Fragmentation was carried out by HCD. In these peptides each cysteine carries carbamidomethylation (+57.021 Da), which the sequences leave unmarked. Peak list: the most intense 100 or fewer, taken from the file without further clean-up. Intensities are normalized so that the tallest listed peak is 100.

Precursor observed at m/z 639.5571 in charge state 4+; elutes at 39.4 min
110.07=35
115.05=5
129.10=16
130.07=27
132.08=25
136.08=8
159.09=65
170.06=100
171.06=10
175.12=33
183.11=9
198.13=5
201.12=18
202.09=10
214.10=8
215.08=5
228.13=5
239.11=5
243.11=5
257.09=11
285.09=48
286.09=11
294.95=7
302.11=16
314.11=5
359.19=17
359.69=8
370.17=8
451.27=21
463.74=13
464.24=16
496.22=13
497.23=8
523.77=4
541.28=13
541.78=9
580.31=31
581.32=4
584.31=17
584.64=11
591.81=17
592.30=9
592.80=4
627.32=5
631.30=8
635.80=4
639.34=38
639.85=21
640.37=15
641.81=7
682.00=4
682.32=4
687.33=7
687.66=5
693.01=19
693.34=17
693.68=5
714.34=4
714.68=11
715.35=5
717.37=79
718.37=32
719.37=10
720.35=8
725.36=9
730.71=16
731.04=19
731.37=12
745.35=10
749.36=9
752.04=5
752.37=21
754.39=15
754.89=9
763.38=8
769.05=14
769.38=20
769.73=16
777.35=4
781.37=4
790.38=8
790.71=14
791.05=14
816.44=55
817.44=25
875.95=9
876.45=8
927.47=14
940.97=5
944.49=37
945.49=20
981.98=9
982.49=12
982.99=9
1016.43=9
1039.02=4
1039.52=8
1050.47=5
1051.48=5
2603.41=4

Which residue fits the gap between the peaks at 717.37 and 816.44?
The spacing of 99.07 matches valine (V), whose residue mass is 99.07.

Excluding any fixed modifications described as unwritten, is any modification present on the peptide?
Yes. The peptide carries the following: oxidation on M5.

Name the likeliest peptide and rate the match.
WDLNM(+15.99)ESRPVETHQVHEYLR, 99%

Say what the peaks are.
immonium H at 110.07, immonium Y at 136.08, immonium W at 159.09, y1 at 175.12, internal LN at 228.13, internal TH at 239.11, b2 at 302.11, y5(2+) at 359.19, y5(2+) 13C at 359.69, y3 at 451.27, y7-H2O(2+) at 463.74, y7-NH3(2+) at 464.24, y8(2+) at 541.28, y4 at 580.31, y4 13C at 581.32, y14(3+) at 584.31, y14(3+) 13C at 584.64, y9(2+) at 591.81, y15(3+) at 627.32, y17(3+) at 714.34, y17(3+) 13C at 714.68, y5 at 717.37, y5 13C at 718.37, y5 13C2 at 719.37, y18(3+) at 752.04, y12(2+) at 754.39, y12(2+) 13C at 754.89, y19(3+) at 790.38, y19(3+) 13C at 790.71, y19(3+) 13C2 at 791.05, y6 at 816.44, y6 13C at 817.44, y14(2+) at 875.95, y14(2+) 13C at 876.45, y7-NH3 at 927.47, y7 at 944.49, y7 13C at 945.49

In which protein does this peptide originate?
Serine/threonine-protein phosphatase 2A 55 kDa regulatory subunit B delta isoform (PPP2R2D, Q66LE6), residues 317 to 336.